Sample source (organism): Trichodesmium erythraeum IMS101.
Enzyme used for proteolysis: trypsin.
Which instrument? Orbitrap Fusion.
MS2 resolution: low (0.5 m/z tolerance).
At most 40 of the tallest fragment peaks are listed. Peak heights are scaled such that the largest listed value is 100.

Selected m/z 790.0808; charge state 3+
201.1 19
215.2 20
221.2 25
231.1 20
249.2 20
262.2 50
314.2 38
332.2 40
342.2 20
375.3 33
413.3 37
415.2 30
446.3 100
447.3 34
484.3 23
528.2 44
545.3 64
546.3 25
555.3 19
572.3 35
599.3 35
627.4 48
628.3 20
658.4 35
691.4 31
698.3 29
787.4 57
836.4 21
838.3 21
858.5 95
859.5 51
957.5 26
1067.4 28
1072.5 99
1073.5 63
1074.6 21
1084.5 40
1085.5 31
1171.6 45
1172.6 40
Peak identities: 262.2 y2, 375.3 y3, 446.3 y4, 545.3 y5, 658.4 y6, 787.4 y7, 858.5 y8, 957.5 y9, 1072.5 y10, 1171.6 y11, 249.2 b2, 1084.5 b9, 599.3 b10 2+, 231.1 b2-H2O, 838.3 b7-H2O, 1067.4 b9-NH3, 221.2 a2, 447.3 y4 isotope, 546.3 y5 isotope, 859.5 y8 isotope, 1073.5 y10 isotope, 1085.5 b9 isotope, 1172.6 y11 isotope
Best candidate: FTTYLTENNLVDVAELVAIDK, near certain, 99%
PTMs: none | Calculated mass: 2367.2210 Da | Precursor mass error: -0.2 ppm | Backbone bonds with an ion: 12 of 20 | Protein: Pyruvate dehydrogenase E1 component subunit alpha (pdhA, Q10UV4) | Organism: Trichodesmium erythraeum | Order not shown by the fragments: F1-T2, T3-N9, D20-K21